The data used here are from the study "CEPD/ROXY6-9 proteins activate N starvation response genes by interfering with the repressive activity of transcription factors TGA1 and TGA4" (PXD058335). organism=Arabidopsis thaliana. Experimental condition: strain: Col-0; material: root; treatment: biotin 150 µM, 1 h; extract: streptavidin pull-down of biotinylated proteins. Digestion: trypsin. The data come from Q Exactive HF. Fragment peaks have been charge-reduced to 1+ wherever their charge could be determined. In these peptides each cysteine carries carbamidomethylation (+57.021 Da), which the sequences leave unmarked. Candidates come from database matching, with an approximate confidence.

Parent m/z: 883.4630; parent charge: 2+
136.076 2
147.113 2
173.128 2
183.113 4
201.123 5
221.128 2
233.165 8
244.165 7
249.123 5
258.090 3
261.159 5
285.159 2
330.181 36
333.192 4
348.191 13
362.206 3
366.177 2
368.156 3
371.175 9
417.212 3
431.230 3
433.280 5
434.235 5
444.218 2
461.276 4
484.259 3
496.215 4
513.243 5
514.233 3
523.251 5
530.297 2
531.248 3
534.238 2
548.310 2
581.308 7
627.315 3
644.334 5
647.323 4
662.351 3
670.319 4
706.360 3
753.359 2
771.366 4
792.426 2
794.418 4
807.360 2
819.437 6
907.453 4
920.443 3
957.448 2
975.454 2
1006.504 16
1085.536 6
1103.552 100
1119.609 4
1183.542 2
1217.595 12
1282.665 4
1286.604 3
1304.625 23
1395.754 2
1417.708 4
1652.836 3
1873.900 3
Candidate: LPCIYLVDSGGAYLPK (very high)
Theoretical neutral mass: 1764.9120 Da | Precursor error: -0.3 ppm | Measured neutral mass: 1764.911 Da | Order taken from the database: P2-C3, L6-V7, S9-L14
Annotated peaks: {"371.18": "b3", "244.17": "y2", "1282.67": "y12", "907.45": "y9", "1119.61": "y11", "647.32": "b5", "1652.84": "y15", "484.26": "b4", "147.11": "y1", "792.43": "y8", "136.08": "immonium Y", "1395.75": "y13"}